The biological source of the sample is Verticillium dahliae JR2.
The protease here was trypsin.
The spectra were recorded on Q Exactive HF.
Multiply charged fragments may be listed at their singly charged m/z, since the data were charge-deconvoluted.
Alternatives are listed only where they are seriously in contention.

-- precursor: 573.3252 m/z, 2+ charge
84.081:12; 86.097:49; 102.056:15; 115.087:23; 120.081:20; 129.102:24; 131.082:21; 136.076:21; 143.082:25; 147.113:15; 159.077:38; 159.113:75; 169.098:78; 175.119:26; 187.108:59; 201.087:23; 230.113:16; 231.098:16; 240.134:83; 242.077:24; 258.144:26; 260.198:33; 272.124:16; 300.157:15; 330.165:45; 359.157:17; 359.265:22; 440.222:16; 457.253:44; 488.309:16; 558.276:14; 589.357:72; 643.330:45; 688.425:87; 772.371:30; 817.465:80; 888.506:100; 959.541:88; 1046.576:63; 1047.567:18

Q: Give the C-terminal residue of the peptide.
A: Residue: lysine (K).

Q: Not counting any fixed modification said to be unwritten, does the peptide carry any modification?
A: Nope.

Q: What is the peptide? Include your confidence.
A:
- VSAAEVTEVLK (confidence 99%)

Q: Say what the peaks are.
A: y1 147.113 | y2 260.198 | y3 359.265 | y4 488.309 | y5 589.357 | y6 688.425 | y7 817.465 | y8 888.506 | y9 959.541 | y10 1046.576 | b2 187.108 | b3 258.144 | y1-18 129.102 | b2-18 169.098 | b3-18 240.134 | a2 159.113 | AA-28 internal 115.087 | SA-28 internal 131.082 | AA internal 143.082 | SA internal 159.077 | AE internal 201.087 | SAA internal 230.113 | TE internal 231.098 | AAE internal 272.124 | AEV internal 300.157 | EVT internal 330.165 | SAAE internal 359.157 | Imm-K-17 84.081 | Imm-L/I 86.097 | Imm-E 102.056

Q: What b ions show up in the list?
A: b2 and b3.